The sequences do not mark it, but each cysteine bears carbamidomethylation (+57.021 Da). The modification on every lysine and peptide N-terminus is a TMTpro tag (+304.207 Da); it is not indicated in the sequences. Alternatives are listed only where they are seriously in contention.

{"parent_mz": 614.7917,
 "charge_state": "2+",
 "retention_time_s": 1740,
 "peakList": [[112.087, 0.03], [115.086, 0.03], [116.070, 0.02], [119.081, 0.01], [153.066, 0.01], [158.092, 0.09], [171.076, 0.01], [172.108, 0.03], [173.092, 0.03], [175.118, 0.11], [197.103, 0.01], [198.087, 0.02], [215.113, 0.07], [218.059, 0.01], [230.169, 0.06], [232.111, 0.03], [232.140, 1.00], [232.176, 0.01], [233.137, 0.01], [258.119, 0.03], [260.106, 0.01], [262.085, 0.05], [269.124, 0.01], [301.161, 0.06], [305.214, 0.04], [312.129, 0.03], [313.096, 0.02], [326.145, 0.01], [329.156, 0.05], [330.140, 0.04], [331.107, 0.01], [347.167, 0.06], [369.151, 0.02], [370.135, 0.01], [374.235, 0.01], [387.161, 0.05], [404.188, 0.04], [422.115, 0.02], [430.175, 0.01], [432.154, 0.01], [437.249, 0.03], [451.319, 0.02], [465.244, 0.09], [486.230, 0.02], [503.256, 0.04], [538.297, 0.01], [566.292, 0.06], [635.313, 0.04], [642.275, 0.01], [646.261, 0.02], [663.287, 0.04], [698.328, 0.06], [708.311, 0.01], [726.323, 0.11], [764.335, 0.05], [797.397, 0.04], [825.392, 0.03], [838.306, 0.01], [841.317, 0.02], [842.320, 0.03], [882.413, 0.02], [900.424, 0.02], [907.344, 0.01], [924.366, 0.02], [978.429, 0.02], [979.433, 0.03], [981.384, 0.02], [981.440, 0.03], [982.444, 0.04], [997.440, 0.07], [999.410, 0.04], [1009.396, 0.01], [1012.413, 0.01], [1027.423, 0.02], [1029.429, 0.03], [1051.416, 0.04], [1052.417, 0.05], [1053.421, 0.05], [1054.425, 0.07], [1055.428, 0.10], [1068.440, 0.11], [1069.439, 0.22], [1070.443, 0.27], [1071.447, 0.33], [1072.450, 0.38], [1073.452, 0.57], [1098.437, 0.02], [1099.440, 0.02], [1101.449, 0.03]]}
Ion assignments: y1 +R 175.118, y2 +G 232.140, y3 +N[Deamidated] 347.167, y4 +G 404.188, y5 +V 503.256, y6 +C 663.287, y7 +T 764.335, b1 +C 465.244, b2 +T 566.292, b3 +C 726.323, b4 +V 825.392, b5 +G 882.413, b6 +N[Deamidated] 997.440, y1-17 158.092, y2-17 215.113, y3-18 329.156, y3-17 330.140, y4-17 387.161, y5-17 486.230, y6-17 646.261, b3-18 708.311, b6-18 979.433, a1 437.249, a2 538.297, a3 698.328, a4 797.397, internal CVGN[Deamidated] 432.154, R-17 immonium 112.087, cleaved tag 305.214
Peptide call: CTCVGN[Deamidated]GR [firm]
Elemental formula: C41[13C]7H82N14[15N]2O17S2; Mass error: +2.2 ppm; Explained intensity: 41%; From protein: Fibronectin (FN1, P02751); Residues whose order the peaks leave open: none

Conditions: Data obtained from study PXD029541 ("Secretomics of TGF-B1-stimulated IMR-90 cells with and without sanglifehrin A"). Origin (species): Homo sapiens. Experimental condition: strain: IMR-90; material: lung fibroblast culture supernatant (secretome); method: TMT multiplexed, Orbitrap Fusion Lumos; extract: tryptic peptides. Enzyme: trypsin.